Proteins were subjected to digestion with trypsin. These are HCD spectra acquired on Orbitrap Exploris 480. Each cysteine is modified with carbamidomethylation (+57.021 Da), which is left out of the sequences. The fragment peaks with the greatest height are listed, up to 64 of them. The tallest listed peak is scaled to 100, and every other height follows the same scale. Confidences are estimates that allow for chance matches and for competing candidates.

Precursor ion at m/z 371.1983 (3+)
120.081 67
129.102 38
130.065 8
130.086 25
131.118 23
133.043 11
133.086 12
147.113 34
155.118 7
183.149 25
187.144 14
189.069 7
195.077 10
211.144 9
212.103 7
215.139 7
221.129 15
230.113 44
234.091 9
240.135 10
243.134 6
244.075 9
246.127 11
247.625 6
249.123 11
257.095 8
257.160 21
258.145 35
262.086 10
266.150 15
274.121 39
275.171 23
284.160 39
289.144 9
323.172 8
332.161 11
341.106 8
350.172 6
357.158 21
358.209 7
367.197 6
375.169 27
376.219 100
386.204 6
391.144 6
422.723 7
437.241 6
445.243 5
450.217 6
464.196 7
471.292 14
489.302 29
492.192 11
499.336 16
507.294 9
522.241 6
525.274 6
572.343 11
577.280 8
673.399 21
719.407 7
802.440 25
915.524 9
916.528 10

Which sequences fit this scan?
LCTFTITQK (near certain)

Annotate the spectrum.
120.08: imm. F | 129.10: y1-H2O | 130.09: y1-NH3 | 133.04: imm. C(cam) | 147.11: y1 | 187.14: internal-TI-CO | 212.10: internal-TQ-H2O | 215.14: internal-TI | 221.13: internal-TF-CO | 230.11: internal-TQ | 234.09: internal-CT-CO | 244.08: internal-CT-H2O | 246.13: a2 | 249.12: internal-TF | 257.16: y2-H2O | 258.15: y2-NH3 | 262.09: internal-CT | 274.12: b2 | 275.17: y2 | 332.16: internal-TFT-H2O | 350.17: internal-TFT | 357.16: b3-H2O | 358.21: y3-H2O | 375.17: b3 | 376.22: y3 | 471.29: y4-H2O | 489.30: y4 | 522.24: b4 | 572.34: y5-H2O | 719.41: y6-H2O

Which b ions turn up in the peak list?
b2, b3 and b4.

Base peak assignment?
It is y3 at m/z 376.219: the last 3 residues (TQK), charge 1+.

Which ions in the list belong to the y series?
y1, y2, y3 and y4.

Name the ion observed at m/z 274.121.
m/z 274.121: b2, the first 2 residues (LC), charge 1+.